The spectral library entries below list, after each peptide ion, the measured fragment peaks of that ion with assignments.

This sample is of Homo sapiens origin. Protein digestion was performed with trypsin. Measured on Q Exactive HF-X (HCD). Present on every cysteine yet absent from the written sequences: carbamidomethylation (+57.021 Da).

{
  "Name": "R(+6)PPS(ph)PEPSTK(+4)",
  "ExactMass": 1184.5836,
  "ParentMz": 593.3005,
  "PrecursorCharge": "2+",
  "peakList": [[200.130,2],[210.611,2],[216.165,2],[234.176,6,"y2-H2O"],[252.186,15,"y2"],[259.178,3],[260.182,47,"b2"],[268.131,4,"int PST-H2O"],[286.140,2,"int PST"],[286.172,2],[321.209,2,"y3-H2O"],[326.680,2,"b6-H3PO4 2+"],[339.222,15,"y3"],[349.203,2],[375.207,2,"b7-H3PO4 2+"],[400.252,2],[408.247,2],[418.261,8,"y4-H2O"],[425.253,2],[426.257,46,"b4-H3PO4"],[435.265,5],[436.271,57,"y4"],[444.270,2],[445.757,2],[514.287,2],[524.233,3,"b4"],[526.302,5],[535.307,19],[543.814,10],[544.312,100,"precursor-H3PO4 2+"],[552.818,3],[553.318,29],[575.291,3],[584.295,8,"precursor-H2O 2+"],[624.358,5],[626.349,2],[634.341,3],[635.332,2],[644.354,2,"y6-H2O"],[652.352,26,"b6-H3PO4"],[662.368,21,"y6"],[670.364,8],[722.337,5,"a6"],[731.388,4,"y7-H3PO4"],[732.323,2,"b6-H2O"],[750.329,30,"b6"],[759.384,6],[808.445,2],[818.419,4],[828.441,7,"y8-H3PO4"],[836.440,7,"b8-H3PO4"],[854.446,2],[893.468,2],[909.487,3],[916.402,7,"b8-H2O"],[919.476,2],[925.498,4,"y9-H3PO4"],[926.418,4,"y8"],[934.406,3,"b8"],[937.481,7,"b9-H3PO4"],[955.500,4],[999.445,3],[1017.449,4,"b9-H2O"],[1023.474,2,"y9"]]
}
Probability correct: 0.99

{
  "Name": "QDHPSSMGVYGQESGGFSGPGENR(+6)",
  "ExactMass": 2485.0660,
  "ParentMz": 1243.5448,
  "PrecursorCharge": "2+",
  "peakList": [[204.087,3],[226.083,2,"b2-H2O"],[235.119,8,"int HP"],[295.183,8,"y2"],[300.355,3],[336.129,3],[363.141,13,"b3-H2O"],[364.126,7,"b3-NH3"],[366.141,2],[381.152,18,"b3"],[548.213,2,"b5-NH3"],[578.299,7,"y5"],[617.234,2],[635.331,7,"y6"],[646.339,2],[722.350,8,"y7"],[748.275,2],[765.303,3,"b7-H2O"],[766.294,4,"b7-NH3"],[783.313,2,"b7"],[823.309,5,"b8-NH3"],[869.429,3,"y8"],[894.386,3],[922.382,7,"b9-NH3"],[923.374,3],[926.444,5,"y9"],[939.401,5,"b9"],[983.470,7,"y10"],[1044.463,3,"y21-H2O 2+"],[1053.470,19,"y21 2+"],[1070.502,11,"y11"],[1085.443,5,"b10-NH3"],[1102.443,3,"b10"],[1103.472,2],[1112.999,11,"y22-H2O 2+"],[1114.479,3],[1122.002,16,"y22 2+"],[1142.465,2,"b11-NH3"],[1147.001,2],[1199.542,8,"y12"],[1217.020,3],[1225.550,6],[1226.035,16],[1234.548,44,"precursor-H2O 2+"],[1235.031,100,"precursor-NH3 2+"],[1327.584,4,"y13"],[1328.620,2],[1367.604,2,"y14-NH3"],[1384.619,21,"y14"],[1386.608,3],[1399.560,3,"b13-NH3"],[1547.689,21,"y15"],[1646.736,4,"y16"],[1703.786,20,"y17"],[1705.768,5],[1747.745,2],[1748.703,2],[1834.801,7,"y18"],[1835.773,6],[1921.831,5,"y19"],[1923.820,2],[2008.867,8,"y20"],[2088.886,3,"y21-NH3"],[2105.923,27,"y21"]]
}
Probability correct: 0.99

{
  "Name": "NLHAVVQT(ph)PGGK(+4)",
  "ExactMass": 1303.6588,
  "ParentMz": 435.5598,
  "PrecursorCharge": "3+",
  "peakList": [[200.140,34,"a2"],[201.123,9],[207.114,9],[208.160,21,"y2"],[209.104,20],[209.956,11],[212.103,14,"int PGG"],[227.103,26],[238.118,12],[251.150,12],[254.156,26],[264.136,14],[265.182,25,"y3"],[278.657,18],[290.158,8],[298.710,14],[308.171,20,"int HAV"],[321.517,11],[327.195,8],[337.200,14,"a3"],[338.135,11],[347.183,10,"b3-H2O"],[350.182,11],[351.686,11],[360.888,13],[361.228,13],[362.235,98,"y4"],[362.540,13],[365.194,37,"b3"],[369.151,12],[377.188,14],[378.898,22],[397.009,23],[397.560,8],[419.204,11,"b4-NH3"],[424.858,10],[431.242,10],[445.272,47,"y5-H3PO4"],[483.922,56],[490.280,11],[499.358,14],[501.244,10],[501.932,24],[507.304,18,"a5"],[518.278,9,"b5-NH3"],[535.300,100,"b5"],[538.299,9],[555.319,22],[556.306,60],[573.329,11,"y6-H3PO4"],[596.412,27],[600.403,10],[612.237,9],[634.366,28,"b6"],[643.292,31],[654.277,20,"y6-NH3"],[699.402,9],[701.379,16],[702.373,8],[715.001,19],[723.268,9],[741.279,15],[756.386,9],[759.288,15]]
}
Probability correct: 0.99

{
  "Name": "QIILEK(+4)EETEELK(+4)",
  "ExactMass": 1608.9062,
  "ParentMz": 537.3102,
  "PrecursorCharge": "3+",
  "peakList": [[213.088,11,"int ET-H2O"],[214.155,74,"a2"],[215.139,22,"int LE-CO"],[224.140,53,"b2-H2O"],[225.123,11,"b2-NH3"],[227.176,27,"int II"],[231.098,13,"int ET"],[238.170,65],[242.150,18,"b2"],[243.133,20,"int LE"],[244.160,41,"int EK(+4)-H2O"],[246.212,10,"y2-H2O"],[258.109,79],[262.170,12,"int EK(+4)"],[264.222,77,"y2"],[310.213,10],[325.188,10],[337.224,45,"b3-H2O"],[338.206,25,"b3-NH3"],[353.197,31],[360.141,17,"int EET"],[360.216,13],[375.254,20,"y3-H2O"],[393.265,13,"y3"],[395.736,20],[411.756,14],[420.762,12,"b7-H2O 2+"],[450.308,27,"b4-H2O"],[466.284,19],[482.262,10],[485.789,24],[486.283,11],[498.769,11,"y8-NH3 2+"],[504.297,14,"y4-H2O"],[507.284,57,"y8 2+"],[522.309,18,"y4"],[525.305,14],[531.306,65,"precursor-H2O 3+"],[553.299,15],[562.801,47,"y9-H2O 2+"],[571.804,29,"y9 2+"],[579.351,41,"b5-H2O"],[605.340,15,"y5-H2O"],[606.341,91],[623.356,42,"y5"],[628.347,83,"y10 2+"],[633.337,10],[634.339,19],[684.889,53,"y11 2+"],[704.318,43],[718.421,13],[719.425,86],[734.396,11,"y6-H2O"],[750.349,12],[752.397,50,"y6"],[789.459,14],[790.462,100],[863.433,24,"y7-H2O"],[881.442,97,"y7"],[888.438,14],[1013.563,46,"y8"],[1105.561,12],[1124.585,10,"y9-H2O"],[1142.605,34,"y9"]]
}
Probability correct: 0.99

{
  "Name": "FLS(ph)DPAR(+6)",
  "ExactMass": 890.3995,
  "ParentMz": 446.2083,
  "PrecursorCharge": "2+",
  "peakList": [[201.125,1],[209.749,3],[233.165,47,"a2"],[250.413,1],[252.178,2,"y2"],[261.160,11,"b2"],[281.141,2],[282.112,1],[298.140,2],[300.342,2],[323.685,9,"y6-H3PO4 2+"],[327.075,1],[330.183,2,"b3-H3PO4"],[331.221,3,"y3-H2O"],[332.203,4,"y3-NH3"],[341.017,1],[342.019,3],[348.222,13],[349.230,100,"y3"],[354.675,5],[359.030,4],[360.030,12],[361.028,3],[367.941,1],[396.767,2],[397.218,5,"precursor-H3PO4 2+"],[428.158,1,"b3"],[435.883,5],[464.255,7,"y4"],[515.271,2],[532.272,2],[533.279,64,"y5-H3PO4"],[551.295,2],[560.276,1],[561.274,20],[631.255,9,"y5"],[645.358,2],[646.363,41,"y6-H3PO4"],[656.359,1]]
}
Probability correct: 0.99